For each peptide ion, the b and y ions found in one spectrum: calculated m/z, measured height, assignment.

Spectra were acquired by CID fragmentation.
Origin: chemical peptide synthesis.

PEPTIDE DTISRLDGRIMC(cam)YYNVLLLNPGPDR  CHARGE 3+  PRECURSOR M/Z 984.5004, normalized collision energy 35
444.220 = 1% "y_4"
507.770 = 1% "b_9^2"
541.273 = 11% "y_5"
573.299 = 4% "b_5"
604.343 = 1% "y_11^2"
655.316 = 5% "y_6"
686.383 = 10% "b_6"
709.848 = 3% "b_12^2"
767.407 = 4% "y_13^2"
768.400 = 14% "y_7"
791.379 = 4% "b_13^2"
801.410 = 41% "b_7"
847.422 = 4% "y_14^2"
858.432 = 4% "b_8"
872.911 = 5% "b_14^2"
881.484 = 13% "y_8"
912.942 = 11% "y_15^2"
929.932 = 8% "b_15^2"
969.484 = 10% "y_16^2"
994.568 = 11% "y_9"
1014.533 = 3% "b_9"
1036.009 = 6% "b_17^2"
1047.535 = 1% "y_17^2"
1076.046 = 100% "y_18^2"
1092.551 = 10% "b_18^2"
1093.636 = 8% "y_10"
1127.617 = 3% "b_10"
1133.559 = 6% "y_19^2"
1149.093 = 15% "b_19^2"
1190.101 = 3% "y_20^2"
1206.114 = 24% "b_20^2"
1207.679 = 13% "y_11"
1254.641 = 3% "b_21^2"
1258.657 = 1% "b_11"
1268.152 = 1% "y_21^2"
1283.151 = 3% "b_22^2"
1311.668 = 1% "y_22^2"
1331.678 = 5% "b_23^2"
1368.210 = 1% "y_23^2"
1370.743 = 5% "y_12"
1389.191 = 24% "b_24^2"
1533.806 = 1% "y_13"

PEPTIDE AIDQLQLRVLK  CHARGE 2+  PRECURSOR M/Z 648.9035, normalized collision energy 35
185.128 = 2% "b_2"
260.197 = 12% "y_2"
300.155 = 8% "b_3"
314.729 = 3% "y_5^2"
359.265 = 12% "y_3"
378.758 = 2% "y_6^2"
428.214 = 17% "b_4"
435.300 = 4% "y_7^2"
469.775 = 42% "b_8^2"
499.329 = 74% "y_8^2"
515.366 = 49% "y_4"
519.309 = 17% "b_9^2"
541.298 = 18% "b_5"
556.843 = 79% "y_9^2"
575.851 = 4% "b_10^2"
613.385 = 100% "y_10^2"
628.450 = 46% "y_5"
669.357 = 7% "b_6"
756.509 = 60% "y_6"
782.441 = 7% "b_7"
869.593 = 35% "y_7"
938.542 = 30% "b_8"
997.652 = 11% "y_8"
1037.610 = 56% "b_9"
1112.679 = 29% "y_9"
1150.694 = 62% "b_10"

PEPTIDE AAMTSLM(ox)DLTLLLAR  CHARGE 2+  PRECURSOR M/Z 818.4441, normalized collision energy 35
246.156 = 22% "y_2"
274.122 = 1% "b_3"
359.240 = 59% "y_3"
375.170 = 5% "b_4"
400.274 = 2% "y_7^2"
457.787 = 3% "y_8^2"
462.202 = 5% "b_5"
472.324 = 44% "y_4"
531.305 = 100% "y_9^2"
575.286 = 8% "b_6"
585.408 = 32% "y_5"
587.847 = 7% "y_10^2"
631.363 = 8% "y_11^2"
681.887 = 26% "y_12^2"
686.456 = 45% "y_6"
722.321 = 13% "b_7"
747.407 = 34% "y_13^2"
782.925 = 18% "y_14^2"
799.540 = 15% "y_7"
837.348 = 9% "b_8"
914.567 = 31% "y_8"
950.432 = 16% "b_9"
1051.480 = 11% "b_10"
1061.602 = 45% "y_9"
1164.564 = 17% "b_11"
1174.686 = 19% "y_10"
1261.718 = 26% "y_11"
1277.648 = 37% "b_12"
1362.766 = 8% "y_12"
1390.732 = 39% "b_13"
1461.769 = 19% "b_14"

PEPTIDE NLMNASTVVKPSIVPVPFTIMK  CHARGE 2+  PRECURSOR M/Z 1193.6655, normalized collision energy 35
492.285 = 2% "y_4"
544.255 = 4% "b_5"
639.353 = 1% "y_5"
728.933 = 1% "y_13^2"
732.334 = 1% "b_7"
736.406 = 32% "y_6"
778.468 = 4% "y_14^2"
831.403 = 7% "b_8"
835.475 = 1% "y_7"
878.526 = 3% "y_16^2"
922.042 = 3% "y_17^2"
930.471 = 12% "b_9"
932.527 = 35% "y_8"
957.560 = 2% "y_18^2"
998.550 = 1% "b_19^2"
1014.582 = 5% "y_19^2"
1031.596 = 13% "y_9"
1055.092 = 1% "b_20^2"
1058.566 = 4% "b_10"
1080.102 = 12% "y_20^2"
1136.644 = 2% "y_21^2"
1144.680 = 3% "y_10"
1155.619 = 2% "b_11"
1231.712 = 4% "y_11"
1328.765 = 100% "y_12"
1355.735 = 6% "b_13"
1454.804 = 22% "b_14"
1456.860 = 38% "y_13"
1555.928 = 31% "y_14"
1650.925 = 23% "b_16"
1654.996 = 8% "y_15"
1756.044 = 4% "y_16"
1843.076 = 5% "y_17"
1895.046 = 2% "b_18"
1914.113 = 1% "y_18"
1996.094 = 2% "b_19"

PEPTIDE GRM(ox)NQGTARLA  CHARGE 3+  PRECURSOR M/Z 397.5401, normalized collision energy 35
238.108 = 9% "b_4^2"
266.166 = 12% "y_5^2"
294.677 = 6% "y_6^2"
302.137 = 100% "b_5^2"
330.648 = 33% "b_6^2"
358.706 = 6% "y_7^2"
359.240 = 9% "y_3"
381.172 = 33% "b_7^2"
415.728 = 6% "y_8^2"
416.690 = 6% "b_8^2"
430.277 = 52% "y_4"
475.208 = 6% "b_4"
531.325 = 39% "y_5"
551.283 = 3% "b_10^2"
588.346 = 61% "y_6"
603.267 = 6% "b_5"
660.288 = 3% "b_6"

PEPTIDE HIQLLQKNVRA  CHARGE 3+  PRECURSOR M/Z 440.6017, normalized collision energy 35
246.156 = 8% "y_2"
251.150 = 29% "b_2"
294.185 = 17% "y_5^2"
303.192 = 8% "b_5^2"
345.224 = 15% "y_3"
358.214 = 9% "y_6^2"
367.221 = 5% "b_6^2"
379.209 = 17% "b_3"
414.756 = 13% "y_7^2"
431.269 = 47% "b_7^2"
459.267 = 91% "y_4"
471.298 = 12% "y_8^2"
488.290 = 7% "b_8^2"
492.293 = 77% "b_4"
535.327 = 88% "y_9^2"
537.825 = 4% "b_9^2"
587.362 = 71% "y_5"
591.870 = 100% "y_10^2"
605.377 = 45% "b_5"
715.421 = 36% "y_6"
733.436 = 25% "b_6"
828.505 = 5% "y_7"
861.531 = 3% "b_7"
941.589 = 3% "y_8"

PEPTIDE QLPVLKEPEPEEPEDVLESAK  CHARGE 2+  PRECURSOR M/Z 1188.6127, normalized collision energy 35
434.225 = 1% "y_4"
438.271 = 6% "b_4"
547.309 = 3% "y_5"
551.355 = 3% "b_5"
646.377 = 19% "y_6"
671.822 = 1% "y_12^2"
761.404 = 4% "y_7"
808.493 = 7% "b_7"
913.439 = 11% "y_16^2"
969.981 = 18% "y_17^2"
987.499 = 27% "y_9"
1019.515 = 3% "y_18^2"
1034.588 = 5% "b_9"
1068.041 = 60% "y_19^2"
1115.560 = 8% "b_20^2"
1116.542 = 12% "y_10"
1124.583 = 8% "y_20^2"
1131.641 = 1% "b_10"
1260.683 = 1% "b_11"
1342.637 = 43% "y_12"
1389.726 = 4% "b_12"
1471.680 = 3% "y_13"
1568.733 = 100% "y_14"
1697.775 = 21% "y_15"
1730.848 = 3% "b_15"
1825.870 = 9% "y_16"
1938.954 = 2% "y_17"

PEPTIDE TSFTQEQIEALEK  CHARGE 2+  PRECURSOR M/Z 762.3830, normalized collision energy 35
276.155 = 10% "y_2"
336.155 = 5% "b_3"
389.239 = 19% "y_3"
437.203 = 13% "b_4"
460.277 = 43% "y_4"
480.256 = 6% "y_8^2"
544.285 = 10% "y_9^2"
565.262 = 12% "b_5"
589.319 = 53% "y_5"
594.809 = 15% "y_10^2"
668.343 = 100% "y_11^2"
694.304 = 13% "b_6"
702.403 = 37% "y_6"
711.859 = 9% "y_12^2"
822.363 = 12% "b_7"
830.462 = 41% "y_7"
935.447 = 21% "b_8"
959.504 = 79% "y_8"
1064.490 = 23% "b_9"
1087.563 = 48% "y_9"
1135.527 = 14% "b_10"
1188.611 = 50% "y_10"
1248.611 = 20% "b_11"
1335.679 = 10% "y_11"
1377.653 = 15% "b_12"

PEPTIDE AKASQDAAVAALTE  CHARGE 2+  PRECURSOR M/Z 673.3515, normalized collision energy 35
200.139 = 2% "b_2"
249.108 = 40% "y_2"
271.176 = 2% "b_3"
358.208 = 4% "b_4"
362.192 = 19% "y_3"
372.188 = 3% "b_8^2"
433.229 = 14% "y_4"
457.241 = 15% "b_10^2"
486.267 = 18% "b_5"
492.759 = 17% "b_11^2"
504.266 = 48% "y_5"
549.301 = 35% "b_12^2"
599.825 = 94% "b_13^2"
601.294 = 13% "b_6"
603.335 = 23% "y_6"
637.833 = 3% "y_13^2"
743.368 = 32% "b_8"
745.409 = 5% "y_8"
842.437 = 100% "b_9"
860.436 = 3% "y_9"
913.474 = 46% "b_10"
984.511 = 66% "b_11"
988.495 = 2% "y_10"
1075.527 = 2% "y_11"
1097.595 = 98% "b_12"
1146.564 = 3% "y_12"
1198.643 = 3% "b_13"

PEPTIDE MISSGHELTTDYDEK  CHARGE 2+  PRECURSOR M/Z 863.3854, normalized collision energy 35
245.132 = 2% "b_2"
276.155 = 17% "y_2"
332.164 = 5% "b_3"
391.182 = 9% "y_3"
476.217 = 2% "b_5"
478.729 = 1% "b_9^2"
492.730 = 3% "y_8^2"
529.253 = 1% "b_10^2"
554.246 = 42% "y_4"
586.766 = 6% "b_11^2"
613.276 = 16% "b_6"
625.780 = 13% "y_10^2"
654.291 = 10% "y_11^2"
669.273 = 16% "y_5"
697.807 = 23% "y_12^2"
725.811 = 5% "b_13^2"
741.323 = 100% "y_13^2"
742.319 = 33% "b_7"
770.320 = 28% "y_6"
790.333 = 7% "b_14^2"
797.865 = 16% "y_14^2"
855.403 = 72% "b_8"
871.368 = 22% "y_7"
956.451 = 16% "b_9"
984.452 = 45% "y_8"
1057.498 = 5% "b_10"
1113.495 = 41% "y_9"
1172.525 = 50% "b_11"
1250.554 = 21% "y_10"
1307.575 = 15% "y_11"
1335.589 = 16% "b_12"
1394.607 = 10% "y_12"
1450.615 = 60% "b_13"
1481.639 = 24% "y_13"
1579.658 = 26% "b_14"

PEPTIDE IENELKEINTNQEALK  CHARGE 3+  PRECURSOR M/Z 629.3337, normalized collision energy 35
243.134 = 28% "b_2"
260.197 = 3% "y_2"
331.234 = 2% "y_3"
351.693 = 2% "y_6^2"
357.177 = 2% "b_3"
402.217 = 3% "y_7^2"
428.724 = 2% "b_7^2"
459.238 = 9% "y_8^2"
460.277 = 4% "y_4"
485.266 = 28% "b_8^2"
486.219 = 6% "b_4"
515.780 = 6% "y_9^2"
542.288 = 9% "b_9^2"
580.301 = 14% "y_10^2"
588.335 = 8% "y_5"
592.812 = 9% "b_10^2"
599.304 = 6% "b_5"
644.349 = 2% "y_11^2"
649.833 = 2% "b_11^2"
702.378 = 19% "y_6"
713.862 = 3% "b_12^2"
727.398 = 13% "b_6"
765.412 = 3% "y_13^2"
778.384 = 5% "b_13^2"
803.426 = 14% "y_7"
813.902 = 57% "b_14^2"
822.434 = 100% "y_14^2"
856.441 = 13% "b_7"
870.444 = 4% "b_15^2"
886.955 = 18% "y_15^2"
917.469 = 24% "y_8"
969.525 = 8% "b_8"
1030.553 = 2% "y_9"
1083.568 = 2% "b_9"
1159.595 = 1% "y_10"